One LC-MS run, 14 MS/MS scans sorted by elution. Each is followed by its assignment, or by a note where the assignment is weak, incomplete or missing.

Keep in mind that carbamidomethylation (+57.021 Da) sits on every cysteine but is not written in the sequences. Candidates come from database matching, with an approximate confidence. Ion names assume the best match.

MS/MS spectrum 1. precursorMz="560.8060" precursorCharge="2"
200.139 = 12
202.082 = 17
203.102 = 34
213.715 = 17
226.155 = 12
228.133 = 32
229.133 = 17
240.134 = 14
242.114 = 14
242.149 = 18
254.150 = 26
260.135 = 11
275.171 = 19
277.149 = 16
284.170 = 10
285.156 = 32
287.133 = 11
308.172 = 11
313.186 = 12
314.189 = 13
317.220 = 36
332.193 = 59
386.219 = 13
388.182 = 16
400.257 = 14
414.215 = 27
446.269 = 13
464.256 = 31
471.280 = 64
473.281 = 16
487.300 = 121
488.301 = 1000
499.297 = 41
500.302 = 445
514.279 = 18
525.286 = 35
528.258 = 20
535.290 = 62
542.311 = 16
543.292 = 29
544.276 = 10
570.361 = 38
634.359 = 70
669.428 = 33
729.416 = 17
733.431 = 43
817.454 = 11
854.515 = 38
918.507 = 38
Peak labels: 203.102 is b2, 242.114 is b3-H2O, 317.220 is y2, 388.182 is b4, 400.257 is y3-CH4SO, 464.256 is y3, 535.290 is y4, 570.361 is y5-CH4SO, 634.359 is y5, 669.428 is y6-CH4SO, 733.431 is y6, 854.515 is y8-CH4SO, 918.507 is y8
Best candidate: TTGQVVAM[Oxidation]K[Acetyl]K (80%); TTGQVVAM[Oxidation]KK[Acetyl] (10%)

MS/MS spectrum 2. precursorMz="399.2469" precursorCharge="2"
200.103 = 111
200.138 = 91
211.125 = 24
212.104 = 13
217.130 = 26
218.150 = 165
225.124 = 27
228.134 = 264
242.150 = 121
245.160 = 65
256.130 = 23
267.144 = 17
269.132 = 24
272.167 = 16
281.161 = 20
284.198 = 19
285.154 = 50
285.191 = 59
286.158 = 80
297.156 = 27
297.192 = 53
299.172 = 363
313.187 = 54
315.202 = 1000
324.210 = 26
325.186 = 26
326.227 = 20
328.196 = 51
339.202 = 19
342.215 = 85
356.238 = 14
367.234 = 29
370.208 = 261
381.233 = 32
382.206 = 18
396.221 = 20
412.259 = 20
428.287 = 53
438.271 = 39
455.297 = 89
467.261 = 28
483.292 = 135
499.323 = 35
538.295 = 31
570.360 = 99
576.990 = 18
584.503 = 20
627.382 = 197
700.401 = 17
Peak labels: 200.103 is internal GAA, 200.138 is a2, 218.150 is y2, 228.134 is b2, 242.150 is b5^2, 281.161 is b3-H2O, 297.192 is y3-H2O, 299.172 is b3, 313.187 is internal GAAI, 315.202 is y3, 342.215 is a4, 370.208 is b4, 428.287 is y4, 455.297 is a5, 483.292 is b5, 499.323 is y5, 570.360 is y6, 627.382 is y7
Best candidate: K[Acetyl]GAAIPAK (98%)

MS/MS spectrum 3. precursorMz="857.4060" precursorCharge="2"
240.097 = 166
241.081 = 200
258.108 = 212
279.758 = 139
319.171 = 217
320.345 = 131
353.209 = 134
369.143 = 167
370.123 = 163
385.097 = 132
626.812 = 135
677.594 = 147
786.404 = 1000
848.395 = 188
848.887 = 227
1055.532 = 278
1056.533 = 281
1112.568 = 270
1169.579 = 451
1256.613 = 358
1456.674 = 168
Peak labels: 240.097 is b2-H2O, 241.081 is b2-NH3, 258.108 is b2, 319.171 is y3, 369.143 is b3-H2O, 370.123 is b3-NH3, 786.404 is y7, 848.395 is prec-H2O^2, 848.887 is prec-NH3^2, 1055.532 is y10, 1056.533 is y10+i, 1112.568 is y11, 1169.579 is y12, 1256.613 is y13, 1456.674 is y15
Best candidate: QEEASGGPTAPK[Acetyl]AESGR (90%)

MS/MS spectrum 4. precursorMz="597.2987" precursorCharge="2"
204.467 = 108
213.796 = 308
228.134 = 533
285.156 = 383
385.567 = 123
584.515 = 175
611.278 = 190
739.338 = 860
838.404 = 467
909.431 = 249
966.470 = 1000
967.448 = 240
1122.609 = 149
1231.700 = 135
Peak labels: 228.134 is b2, 285.156 is b3, 611.278 is y5, 739.338 is y7, 838.404 is y8, 966.470 is y10
Best candidate: GK[Acetyl]GAVGAYGSER (85%); [Acetyl]-GKGAVGAYGSER (5%)

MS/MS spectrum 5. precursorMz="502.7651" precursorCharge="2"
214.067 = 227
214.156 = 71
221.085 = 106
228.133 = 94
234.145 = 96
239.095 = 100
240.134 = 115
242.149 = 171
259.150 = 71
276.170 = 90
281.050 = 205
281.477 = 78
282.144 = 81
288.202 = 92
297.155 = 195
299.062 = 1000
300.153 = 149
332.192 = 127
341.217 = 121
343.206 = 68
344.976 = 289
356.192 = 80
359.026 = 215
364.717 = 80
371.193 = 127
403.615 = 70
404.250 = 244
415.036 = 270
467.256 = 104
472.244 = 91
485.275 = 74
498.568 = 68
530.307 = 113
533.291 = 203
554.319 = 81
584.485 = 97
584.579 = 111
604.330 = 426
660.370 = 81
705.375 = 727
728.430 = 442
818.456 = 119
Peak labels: 234.145 is y2, 282.144 is b3-H2O, 300.153 is b3, 371.193 is internal AEK[Acetyl], 404.250 is y3, 472.244 is b5, 533.291 is y4, 604.330 is y5, 705.375 is y6, 818.456 is y7
Best candidate: DALTAEK[Acetyl]SK (98%)

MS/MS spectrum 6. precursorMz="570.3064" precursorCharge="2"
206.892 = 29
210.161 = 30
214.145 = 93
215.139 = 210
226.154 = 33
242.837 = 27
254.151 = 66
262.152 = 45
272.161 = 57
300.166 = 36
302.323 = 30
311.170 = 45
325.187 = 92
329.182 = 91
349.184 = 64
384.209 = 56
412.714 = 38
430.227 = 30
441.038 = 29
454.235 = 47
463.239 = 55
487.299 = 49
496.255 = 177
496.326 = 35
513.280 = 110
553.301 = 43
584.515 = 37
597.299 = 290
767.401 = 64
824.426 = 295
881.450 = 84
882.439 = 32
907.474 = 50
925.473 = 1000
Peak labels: 215.139 is b2, 262.152 is y2, 272.161 is b5^2, 311.170 is internal TGK[Acetyl]-H2O, 329.182 is internal TGK[Acetyl], 349.184 is y3, 384.209 is y6^2, 412.714 is y7^2, 430.227 is internal TGK[Acetyl]T, 454.235 is y8-H2O^2, 463.239 is y8^2, 496.255 is y4, 597.299 is y5, 767.401 is y6, 824.426 is y7, 907.474 is y8-H2O, 925.473 is y8
Best candidate: TITGK[Acetyl]TFSSR (99%)

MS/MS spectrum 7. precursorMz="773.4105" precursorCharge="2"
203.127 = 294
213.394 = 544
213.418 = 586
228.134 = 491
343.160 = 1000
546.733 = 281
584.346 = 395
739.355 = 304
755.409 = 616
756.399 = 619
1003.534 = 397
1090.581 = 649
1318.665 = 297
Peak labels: 228.134 is b2, 343.160 is b3, 1003.534 is y8, 1090.581 is y9, 1318.665 is y11
Best candidate: GK[Acetyl]DISTILDEERK (90%)

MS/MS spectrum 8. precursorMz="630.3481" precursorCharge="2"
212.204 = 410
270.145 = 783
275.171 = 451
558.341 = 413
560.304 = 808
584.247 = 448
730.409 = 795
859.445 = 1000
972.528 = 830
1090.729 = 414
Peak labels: 270.145 is b3-H2O, 275.171 is y3, 560.304 is y6, 730.409 is y7, 859.445 is y8, 972.528 is y9
Best candidate: SSLLEK[Acetyl]GLDGAK (90%)

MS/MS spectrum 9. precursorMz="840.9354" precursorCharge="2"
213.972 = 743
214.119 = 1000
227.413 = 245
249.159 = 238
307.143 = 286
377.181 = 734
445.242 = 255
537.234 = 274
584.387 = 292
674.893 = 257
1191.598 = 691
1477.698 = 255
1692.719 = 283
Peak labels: 214.119 is b2, 307.143 is y2, 377.181 is b3, 537.234 is y4, 1191.598 is y10
Best candidate: VNYIGTK[Acetyl]NVIETCK (90%)

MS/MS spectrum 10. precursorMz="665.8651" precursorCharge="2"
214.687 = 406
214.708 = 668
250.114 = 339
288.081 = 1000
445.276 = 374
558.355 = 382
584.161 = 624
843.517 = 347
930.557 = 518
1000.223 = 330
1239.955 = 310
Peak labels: 288.081 is b3, 445.276 is y3, 558.355 is y4, 843.517 is y7, 930.557 is y8
Best candidate: GDDLSTAILK[Acetyl]QK (90%)

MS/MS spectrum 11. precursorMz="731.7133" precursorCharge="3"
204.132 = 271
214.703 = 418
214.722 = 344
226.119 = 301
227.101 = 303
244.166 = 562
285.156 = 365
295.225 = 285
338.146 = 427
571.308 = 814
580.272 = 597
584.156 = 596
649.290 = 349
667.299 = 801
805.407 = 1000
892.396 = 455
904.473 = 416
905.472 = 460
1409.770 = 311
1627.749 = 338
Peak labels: 226.119 is b4^2, 227.101 is internal PE, 244.166 is y2, 285.156 is internal GGK[Acetyl], 338.146 is b3, 571.308 is y5, 580.272 is b5, 649.290 is b6-H2O, 667.299 is b6, 805.407 is y7, 904.473 is y8, 905.472 is y8+i
Best candidate: AEHLESPQLGGK[Acetyl]VSFPETPK (90%)

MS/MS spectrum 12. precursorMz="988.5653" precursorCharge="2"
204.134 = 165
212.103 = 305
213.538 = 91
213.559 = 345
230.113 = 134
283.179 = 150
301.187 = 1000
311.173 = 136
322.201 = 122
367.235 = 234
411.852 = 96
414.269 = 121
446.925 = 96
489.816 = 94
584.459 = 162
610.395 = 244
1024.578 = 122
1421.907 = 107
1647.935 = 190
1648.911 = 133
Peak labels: 204.134 is y2, 212.103 is b3-H2O, 230.113 is b3, 283.179 is y3-H2O, 301.187 is y3, 311.173 is b4-H2O, 367.235 is internal PVK[Acetyl], 414.269 is y4, 610.395 is y6, 1024.578 is y11, 1647.935 is y17
Best candidate: AASVPVK[Acetyl]GSLGQGTAPVLPGK (90%)

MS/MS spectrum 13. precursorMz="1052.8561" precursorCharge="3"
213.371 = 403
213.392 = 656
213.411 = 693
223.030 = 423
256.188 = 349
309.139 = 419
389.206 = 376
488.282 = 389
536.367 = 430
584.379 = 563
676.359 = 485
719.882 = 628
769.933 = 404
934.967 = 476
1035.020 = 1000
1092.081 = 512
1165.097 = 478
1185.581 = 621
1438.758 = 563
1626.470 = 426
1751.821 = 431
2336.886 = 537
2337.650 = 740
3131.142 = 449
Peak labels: 488.282 is y5, 676.359 is y7, 719.882 is y14^2, 934.967 is y18^2, 1035.020 is y20^2, 1165.097 is y22^2, 1438.758 is y14
Best candidate: GQDGLQNDFLSISEDVPRPPDTVSTGK[Acetyl]GGK (50%); GQDGLQNDFLSISEDVPRPPDTVSTGKGGK[Acetyl] (5%)

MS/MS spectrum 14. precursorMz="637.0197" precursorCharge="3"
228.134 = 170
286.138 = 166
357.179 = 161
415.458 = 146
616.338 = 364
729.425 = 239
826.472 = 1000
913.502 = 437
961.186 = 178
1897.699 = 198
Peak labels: 228.134 is b2, 286.138 is internal DK[Acetyl], 357.179 is b3, 616.338 is y5, 729.425 is y6, 826.472 is y7, 913.502 is y8
Best candidate: VQELQDK[Acetyl]LSPLAQELR (90%)

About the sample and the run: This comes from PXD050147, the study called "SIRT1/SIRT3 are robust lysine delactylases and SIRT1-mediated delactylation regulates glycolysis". The origin of the sample is Homo sapiens. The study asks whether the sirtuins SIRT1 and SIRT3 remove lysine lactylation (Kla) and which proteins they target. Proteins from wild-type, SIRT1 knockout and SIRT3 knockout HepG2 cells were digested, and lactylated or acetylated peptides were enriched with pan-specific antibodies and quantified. Proteolysis: trypsin. Instrument and fragmentation method: Q Exactive HF, HCD.